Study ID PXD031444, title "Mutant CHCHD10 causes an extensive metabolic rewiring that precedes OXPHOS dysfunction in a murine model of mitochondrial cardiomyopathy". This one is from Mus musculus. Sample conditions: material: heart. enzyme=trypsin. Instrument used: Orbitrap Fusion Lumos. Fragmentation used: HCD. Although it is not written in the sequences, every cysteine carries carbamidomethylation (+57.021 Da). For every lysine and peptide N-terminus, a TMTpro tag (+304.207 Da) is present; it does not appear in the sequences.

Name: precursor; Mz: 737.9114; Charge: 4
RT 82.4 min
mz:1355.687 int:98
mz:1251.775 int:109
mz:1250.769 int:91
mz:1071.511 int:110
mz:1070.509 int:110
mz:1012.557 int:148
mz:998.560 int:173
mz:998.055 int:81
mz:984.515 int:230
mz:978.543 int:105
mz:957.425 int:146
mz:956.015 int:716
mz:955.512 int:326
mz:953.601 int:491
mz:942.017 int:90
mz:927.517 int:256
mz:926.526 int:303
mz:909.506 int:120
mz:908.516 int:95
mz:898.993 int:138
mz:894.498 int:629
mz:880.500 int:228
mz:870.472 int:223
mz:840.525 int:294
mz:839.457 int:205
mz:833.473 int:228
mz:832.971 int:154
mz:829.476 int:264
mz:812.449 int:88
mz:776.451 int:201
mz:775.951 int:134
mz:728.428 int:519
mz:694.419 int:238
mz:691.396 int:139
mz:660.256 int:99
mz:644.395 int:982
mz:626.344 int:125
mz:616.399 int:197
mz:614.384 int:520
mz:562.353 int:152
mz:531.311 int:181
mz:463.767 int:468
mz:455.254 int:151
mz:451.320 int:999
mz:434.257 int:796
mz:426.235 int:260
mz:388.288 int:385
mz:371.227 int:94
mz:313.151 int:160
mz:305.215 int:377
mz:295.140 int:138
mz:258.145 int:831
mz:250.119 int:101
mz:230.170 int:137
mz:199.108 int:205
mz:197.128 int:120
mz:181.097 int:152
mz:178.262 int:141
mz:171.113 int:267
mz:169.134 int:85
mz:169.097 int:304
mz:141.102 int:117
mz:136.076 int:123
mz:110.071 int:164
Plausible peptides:
1. EPIPVLPTVHYNMGGIPTNYK, 99%
Mass error: +1.3 ppm
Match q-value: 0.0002
Source protein: Succinate dehydrogenase [ubiquinone] flavoprotein subunit, mitochondrial (Sdha, Q8K2B3)
Residues: 398-418
Peak annotations: 110.07 is Imm-H | 136.08 is Imm-Y | 169.13 is int(PV-CO) | 171.11 is int(GI) | 181.10 is int(PT-H2O) | 197.13 is int(PV) | 199.11 is int(PT) | 295.14 is int(PTN-H2O) | 305.22 is tag ion | 313.15 is int(PTN) | 426.24 is int(IPTN) | 434.26 is b1 | 451.32 is y1 | 455.25 is y5-NH3++ | 463.77 is y5++ | 531.31 is b2 | 614.38 is y2 | 616.40 is a3 | 644.40 is b3 | 694.42 is b10++ | 728.43 is y3 | 775.95 is b11++ | 776.45 is b11++ iso1 | 812.45 is y4-NH3 | 829.48 is y4 | 832.97 is b12++ | 833.47 is b12++ iso1 | 908.52 is y5-H2O | 909.51 is y5-NH3 | 926.53 is y5 | 953.60 is b6 | 955.51 is b15++ | 956.02 is b15++ iso1 | 1250.77 is b9 | 1251.78 is b9 iso1